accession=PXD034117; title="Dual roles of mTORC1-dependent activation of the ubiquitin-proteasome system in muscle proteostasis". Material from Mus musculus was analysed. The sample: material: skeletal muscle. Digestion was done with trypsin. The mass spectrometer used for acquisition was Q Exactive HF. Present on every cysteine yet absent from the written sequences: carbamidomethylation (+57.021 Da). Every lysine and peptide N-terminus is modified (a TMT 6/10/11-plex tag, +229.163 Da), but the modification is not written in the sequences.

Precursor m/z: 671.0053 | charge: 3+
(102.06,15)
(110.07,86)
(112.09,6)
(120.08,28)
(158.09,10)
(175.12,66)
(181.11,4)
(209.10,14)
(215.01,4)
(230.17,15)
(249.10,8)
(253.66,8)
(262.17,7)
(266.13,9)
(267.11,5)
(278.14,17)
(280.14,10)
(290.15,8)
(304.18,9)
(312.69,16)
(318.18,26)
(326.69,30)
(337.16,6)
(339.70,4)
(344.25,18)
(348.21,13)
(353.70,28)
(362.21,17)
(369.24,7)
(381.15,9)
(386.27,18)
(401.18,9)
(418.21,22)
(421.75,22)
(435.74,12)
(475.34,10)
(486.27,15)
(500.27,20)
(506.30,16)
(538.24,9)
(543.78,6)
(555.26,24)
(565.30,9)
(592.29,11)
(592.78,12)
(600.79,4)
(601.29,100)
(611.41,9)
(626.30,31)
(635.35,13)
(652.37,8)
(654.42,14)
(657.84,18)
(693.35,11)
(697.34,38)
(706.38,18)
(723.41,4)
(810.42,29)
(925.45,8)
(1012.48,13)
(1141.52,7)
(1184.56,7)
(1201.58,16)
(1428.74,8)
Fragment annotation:
102.06  Imm-E
110.07  Imm-H
112.09  Imm-R-NH3
120.08  Imm-F
158.09  y1-NH3+
175.12  y1+
181.11  internal AH-CO
209.10  internal AH
230.17  whole tag
249.10  internal HE-H2O
253.66  b2-NH3++
262.17  b2++
266.13  internal HQ
267.11  internal HE
278.14  y4++
280.14  internal AAH
290.15  y2+
318.18  b3-NH3++
326.69  b3++
337.16  internal AHQ
353.70  b4-NH3++
362.21  b4++
381.15  internal HQD
386.27  b1+
401.18  y3-NH3+
418.21  y3+
435.74  b5++
500.27  b6++
506.30  b2-NH3+
538.24  y4-NH3+
543.78  b7++
555.26  y4+
592.29  b8-H2O++
592.78  b8-NH3++
601.29  b8++
626.30  y5+
635.35  b3-NH3+
652.37  b3+
657.84  b9++
693.35  b10++
697.34  y6+
706.38  b4-NH3+
723.41  b4+
810.42  y7+
925.45  y8+
1012.48  y9+
1141.52  y10+
1184.56  b8-NH3+
1201.58  b8+
What it could be:
* RHEAFESDLAAHQDR: 99%
Calculated mass: 2009.9870 Da
Precursor error: +3.5 ppm
Share of listed intensity explained: 85%
Cleavages seen: 14 of 14
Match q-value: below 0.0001